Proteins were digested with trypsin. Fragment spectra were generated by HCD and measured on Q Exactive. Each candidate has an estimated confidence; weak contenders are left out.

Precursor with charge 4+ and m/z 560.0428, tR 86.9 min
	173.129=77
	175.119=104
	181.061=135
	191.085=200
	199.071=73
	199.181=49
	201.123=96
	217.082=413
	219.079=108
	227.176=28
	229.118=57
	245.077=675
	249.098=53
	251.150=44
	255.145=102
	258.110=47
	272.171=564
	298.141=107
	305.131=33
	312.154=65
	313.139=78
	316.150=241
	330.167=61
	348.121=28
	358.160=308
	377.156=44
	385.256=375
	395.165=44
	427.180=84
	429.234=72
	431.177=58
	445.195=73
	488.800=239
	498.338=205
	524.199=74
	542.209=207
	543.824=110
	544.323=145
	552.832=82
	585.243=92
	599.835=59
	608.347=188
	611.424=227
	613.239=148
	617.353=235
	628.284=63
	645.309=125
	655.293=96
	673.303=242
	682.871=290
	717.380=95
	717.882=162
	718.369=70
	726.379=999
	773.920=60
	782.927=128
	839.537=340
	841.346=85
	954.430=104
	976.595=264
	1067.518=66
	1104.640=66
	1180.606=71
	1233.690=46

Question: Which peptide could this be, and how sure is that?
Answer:
* DEISDLLSMEQHIDLIIPR - near certain, 99%

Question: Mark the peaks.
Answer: 173.13 -> internal IS-CO | 175.12 -> y1 | 191.09 -> internal SM-CO | 199.18 -> internal LL-CO | 201.12 -> internal IS | 217.08 -> a2 | 219.08 -> internal SM | 227.18 -> internal LL | 229.12 -> internal DL | 245.08 -> b2 | 251.15 -> internal HI | 255.15 -> y2-NH3 | 258.11 -> internal EQ | 272.17 -> y2 | 298.14 -> internal ISD-H2O | 316.15 -> internal ISD | 330.17 -> a3 | 348.12 -> internal SME | 358.16 -> b3 | 377.16 -> internal EQH-H2O | 385.26 -> y3 | 395.17 -> internal EQH | 427.18 -> b4-H2O | 429.23 -> internal ISDL | 445.20 -> b4 | 488.80 -> y8^2 | 498.34 -> y4 | 542.21 -> b5-H2O | 543.82 -> y9-H2O^2 | 544.32 -> y9-H2O^2 M+1 | 552.83 -> y9^2 | 608.35 -> y10-H2O^2 | 611.42 -> y5 | 617.35 -> y10^2 | 645.31 -> a6 | 655.29 -> b6-H2O | 673.30 -> b6 | 682.87 -> y11^2 | 717.38 -> y12-H2O^2 | 717.88 -> y12-NH3^2 | 773.92 -> y13-H2O^2 | 782.93 -> y13^2 | 839.54 -> y7 | 976.60 -> y8 | 1104.64 -> y9 | 1233.69 -> y10

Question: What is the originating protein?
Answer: Uncharacterized protein (PSYICH_LOCUS665, A0A9P0CKB1), residues 533 to 551.